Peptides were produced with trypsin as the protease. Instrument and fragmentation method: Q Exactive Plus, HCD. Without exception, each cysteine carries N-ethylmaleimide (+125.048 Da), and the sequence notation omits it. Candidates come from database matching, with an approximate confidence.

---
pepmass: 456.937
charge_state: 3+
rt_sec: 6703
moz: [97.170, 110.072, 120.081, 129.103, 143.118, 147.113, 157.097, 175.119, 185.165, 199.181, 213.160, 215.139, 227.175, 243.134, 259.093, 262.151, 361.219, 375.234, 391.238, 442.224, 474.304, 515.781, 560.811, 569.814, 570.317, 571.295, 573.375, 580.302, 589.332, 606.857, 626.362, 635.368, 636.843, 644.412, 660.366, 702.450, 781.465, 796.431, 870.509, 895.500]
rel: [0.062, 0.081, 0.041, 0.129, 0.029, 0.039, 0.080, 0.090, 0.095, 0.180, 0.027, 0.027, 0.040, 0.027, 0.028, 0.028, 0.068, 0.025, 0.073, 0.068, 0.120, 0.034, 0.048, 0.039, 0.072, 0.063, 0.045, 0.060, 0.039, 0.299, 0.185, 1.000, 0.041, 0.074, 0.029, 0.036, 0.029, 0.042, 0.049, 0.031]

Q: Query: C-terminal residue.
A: R = arginine.

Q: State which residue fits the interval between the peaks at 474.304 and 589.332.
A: Peak-to-peak difference 115.028; matches aspartate (D), residue mass 115.027.

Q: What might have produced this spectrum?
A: VGSVRPIADLVSR 99%

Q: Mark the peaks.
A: 635.37: y12++; 606.86: y11++; 626.36: y12-H2O++; 129.10: a2; 474.30: y4; 185.17: internal LV-CO; 175.12: y1; 157.10: b2; 361.22: y3; 870.51: y8; 589.33: y5; 895.50: b9; 660.37: y6; 262.15: y2; 213.16: internal LV

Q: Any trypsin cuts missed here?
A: None.